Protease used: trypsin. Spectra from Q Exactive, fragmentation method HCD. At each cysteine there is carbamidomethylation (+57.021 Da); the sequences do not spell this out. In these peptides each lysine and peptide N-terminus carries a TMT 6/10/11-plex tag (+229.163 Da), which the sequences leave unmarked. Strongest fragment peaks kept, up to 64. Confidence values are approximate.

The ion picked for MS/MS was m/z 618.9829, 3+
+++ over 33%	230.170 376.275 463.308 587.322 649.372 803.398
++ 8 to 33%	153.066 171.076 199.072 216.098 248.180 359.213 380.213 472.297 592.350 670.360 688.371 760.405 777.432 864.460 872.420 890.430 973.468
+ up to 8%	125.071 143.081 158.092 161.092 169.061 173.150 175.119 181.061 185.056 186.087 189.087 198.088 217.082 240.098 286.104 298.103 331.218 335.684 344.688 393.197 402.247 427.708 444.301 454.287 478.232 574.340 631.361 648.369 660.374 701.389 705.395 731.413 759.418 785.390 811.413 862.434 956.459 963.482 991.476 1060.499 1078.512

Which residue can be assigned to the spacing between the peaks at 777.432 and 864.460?
The distance between the peaks is 87.028, which fits the residue mass of serine (S), 87.032.

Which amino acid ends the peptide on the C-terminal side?
It is lysine (K).

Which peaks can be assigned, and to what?
158.092,int(QG-CO)
161.092,int(ST-CO)
171.076,int(ST-H2O)
186.087,int(QG)
189.087,int(ST)
198.088,int(SQ-H2O)
199.072,int(DT-H2O)
216.098,int(SQ)
217.082,int(DT)
230.170,whole tag
331.218,a1
359.213,b1
376.275,y1
380.213,y5-H2O 2+
444.301,a2
454.287,b2-H2O
463.308,y2
472.297,b2
574.340,y3-H2O
587.322,b3
592.350,y3
631.361,y4-H2O
649.372,y4
660.374,a4
670.360,b4-H2O
688.371,b4
759.418,y5-H2O
760.405,y5-NH3
777.432,y5
785.390,b5-H2O
803.398,b5
862.434,a6
864.460,y6
872.420,b6-H2O
890.430,b6
963.482,a7
973.468,b7-H2O
991.476,b7
1060.499,b8-H2O
1078.512,b8

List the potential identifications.
EIDTDSTSQGESK
Estimated confidence: 0.99

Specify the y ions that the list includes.
y1, y2, y3, y4, y5 and y6.